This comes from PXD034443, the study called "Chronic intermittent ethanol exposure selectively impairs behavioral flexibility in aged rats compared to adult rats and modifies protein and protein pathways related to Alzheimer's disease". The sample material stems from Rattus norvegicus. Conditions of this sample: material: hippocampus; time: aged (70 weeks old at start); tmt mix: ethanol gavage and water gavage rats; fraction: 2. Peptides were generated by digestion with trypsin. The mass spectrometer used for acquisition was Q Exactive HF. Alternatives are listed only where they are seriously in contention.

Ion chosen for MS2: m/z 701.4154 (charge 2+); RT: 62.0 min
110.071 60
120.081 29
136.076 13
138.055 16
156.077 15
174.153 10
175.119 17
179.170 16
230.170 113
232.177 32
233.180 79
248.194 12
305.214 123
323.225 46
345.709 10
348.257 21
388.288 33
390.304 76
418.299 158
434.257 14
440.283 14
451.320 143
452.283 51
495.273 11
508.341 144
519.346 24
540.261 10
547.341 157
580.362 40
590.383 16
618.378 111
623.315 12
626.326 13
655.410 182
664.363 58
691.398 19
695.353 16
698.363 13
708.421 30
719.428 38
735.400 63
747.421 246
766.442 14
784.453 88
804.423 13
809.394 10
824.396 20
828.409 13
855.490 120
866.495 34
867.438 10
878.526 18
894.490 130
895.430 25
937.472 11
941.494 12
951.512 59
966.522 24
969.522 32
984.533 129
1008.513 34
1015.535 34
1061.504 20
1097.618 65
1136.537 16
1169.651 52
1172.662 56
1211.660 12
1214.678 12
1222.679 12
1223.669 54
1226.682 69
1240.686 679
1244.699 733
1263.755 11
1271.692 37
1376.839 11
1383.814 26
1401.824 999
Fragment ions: 451.320 is y1 +K[TMTpro]; 508.341 is y2 +G; 655.410 is y3 +F; 784.453 is y4 +E; 855.490 is y5 +A; 984.533 is y6 +E; 418.299 is b1 +[TMTpro]-L; 547.341 is b2 +E; 618.378 is b3 +A; 747.421 is b4 +E; 894.490 is b5 +F; 951.512 is b6 +G; 766.442 is y4-H2O; 966.522 is y6-H2O; 390.304 is a1; 519.346 is a2; 590.383 is a3; 719.428 is a4; 866.495 is a5; 1401.824 is p; 120.081 is Imm-F; 305.214 is intact tag
Best candidate: [TMTpro]-LEAEFGK[TMTpro] 99%
Modifications: a TMTpro tag on the N-terminus and a TMTpro tag on K7
Monoisotopic mass: 1400.8161 Da
Precursor error: +0.1 ppm
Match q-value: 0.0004
From protein: Selenocysteine lyase (Scly, Q68FT9)
Taxon: Rattus norvegicus
Observed mass: 1400.816 Da
Order not fixed by the main ion series: none